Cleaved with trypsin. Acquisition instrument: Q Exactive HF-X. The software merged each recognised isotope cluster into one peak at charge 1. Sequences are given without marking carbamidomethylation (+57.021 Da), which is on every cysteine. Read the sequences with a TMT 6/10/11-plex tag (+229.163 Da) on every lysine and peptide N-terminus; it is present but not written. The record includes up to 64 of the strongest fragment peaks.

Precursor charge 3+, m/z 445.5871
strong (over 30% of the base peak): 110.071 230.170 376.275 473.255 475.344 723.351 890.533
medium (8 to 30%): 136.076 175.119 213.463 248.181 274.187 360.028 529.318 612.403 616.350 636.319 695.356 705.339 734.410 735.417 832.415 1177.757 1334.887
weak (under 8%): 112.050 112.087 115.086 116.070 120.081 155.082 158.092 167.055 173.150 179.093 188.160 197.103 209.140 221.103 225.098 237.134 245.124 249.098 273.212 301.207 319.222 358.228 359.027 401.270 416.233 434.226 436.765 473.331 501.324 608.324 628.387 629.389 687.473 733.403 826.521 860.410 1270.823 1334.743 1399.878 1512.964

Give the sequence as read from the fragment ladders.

In neutral form, the 3+ precursor at m/z 445.5871 has a mass of 1333.739 Da.

y ladder, read from the C-terminal end, beginning with water plus a proton (19.018):
y1 376.275: +357.257 = K(+229.16)
y2 475.344: +99.069 = V
y3 612.403: +137.059 = H
Gap from the last y ion to MH+: 722.34 = an unresolved gap

The b ladder begins at 1.007 (a proton) and is read from the N-terminus:
b1 301.207: +300.200 = A with the terminal +229.16
b2 358.228: +57.021 = G
b3 473.255: +115.027 = D
b4 636.319: +163.064 = Y
b5 723.351: +87.032 = S
b6 860.410: +137.059 = H
The gap from the last b ion to the whole peptide (MH+, less water) is 456.33, which corresponds to perhaps K(+229.16) + V (order unknown)

Match = AGDYSHVK, mass (calc.) = 1333.740 Da.

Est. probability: 0.99
Peak assignments: 376.28 [y1] | 475.34 [y2] | 612.40 [y3] | 301.21 [b1] | 358.23 [b2] | 473.26 [b3] | 636.32 [b4] | 723.35 [b5] | 860.41 [b6] | 705.34 [b5-H2O] | 273.21 [a1] | 608.32 [a4] | 695.36 [a5] | 832.42 [a6] | 1334.74 [parent] | 197.10 [int SH-CO] | 209.14 [int HV-CO] | 225.10 [int SH] | 237.13 [int HV] | 110.07 [imm(H)] | 136.08 [imm(Y)] | 230.17 [whole tag]